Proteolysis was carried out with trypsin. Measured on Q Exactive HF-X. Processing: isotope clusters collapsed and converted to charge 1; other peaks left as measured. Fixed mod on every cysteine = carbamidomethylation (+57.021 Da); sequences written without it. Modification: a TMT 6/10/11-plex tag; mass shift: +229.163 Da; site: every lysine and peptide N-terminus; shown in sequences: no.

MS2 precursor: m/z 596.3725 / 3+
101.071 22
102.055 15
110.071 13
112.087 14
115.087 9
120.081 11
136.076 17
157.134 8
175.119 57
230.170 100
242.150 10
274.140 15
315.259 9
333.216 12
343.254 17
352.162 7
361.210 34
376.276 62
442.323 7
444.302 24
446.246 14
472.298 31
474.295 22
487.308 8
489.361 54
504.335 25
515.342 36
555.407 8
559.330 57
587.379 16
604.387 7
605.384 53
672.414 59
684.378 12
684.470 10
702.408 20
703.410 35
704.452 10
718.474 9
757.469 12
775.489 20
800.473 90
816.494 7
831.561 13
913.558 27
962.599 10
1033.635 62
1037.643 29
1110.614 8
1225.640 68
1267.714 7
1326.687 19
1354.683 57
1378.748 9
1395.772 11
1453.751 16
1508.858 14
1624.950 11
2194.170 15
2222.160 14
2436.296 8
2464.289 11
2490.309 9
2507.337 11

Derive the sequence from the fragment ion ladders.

The precursor is at m/z 596.3725, its charge is 3+, and its neutral mass is 1786.096 Da.

y ladder (C-terminus first), start = water + proton (19.018):
y1 376.276: +357.258 = K(+229.16)
y2 504.335: +128.059 = Q
y3 605.384: +101.049 = T
y4 704.452: +99.068 = V
y5 775.489: +71.037 = A
Whole peptide (MH+) minus the last y ion: 1011.61 = an unassigned stretch

We read the b series from the N-terminus, starting from a proton (1.007):
b2 446.246: +445.239 = a gap consistent with D + T, or E + S, after taking off the terminal +229.16
b3 559.330: +113.084 = L/I
b4 672.414: +113.084 = L/I
b5 800.473: +128.059 = Q
b6 913.558: +113.085 = L/I

Between the cleavages of b 913.558 and y 775.489, by the precursor mass: 99.06 = V

Together the steps give (445.239 Da)LLQLVAVTQK, with each open stretch written as its mass. Any L could be I.

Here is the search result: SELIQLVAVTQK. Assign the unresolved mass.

445.239 = [+229.1629]-SE (calculated 445.238)
Total: 1786.097 Da calculated, 1786.096 Da from the precursor.

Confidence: 99%
Annotated peaks: Q immonium = 101.071, E immonium = 102.055, intact tag = 230.170, y1 = 376.276, b2 = 446.246, y2-NH3 = 487.308, y2 = 504.335, b3 = 559.330, y3 = 605.384, b4 = 672.414, y4 = 704.452, y5 = 775.489, b5 = 800.473, b6 = 913.558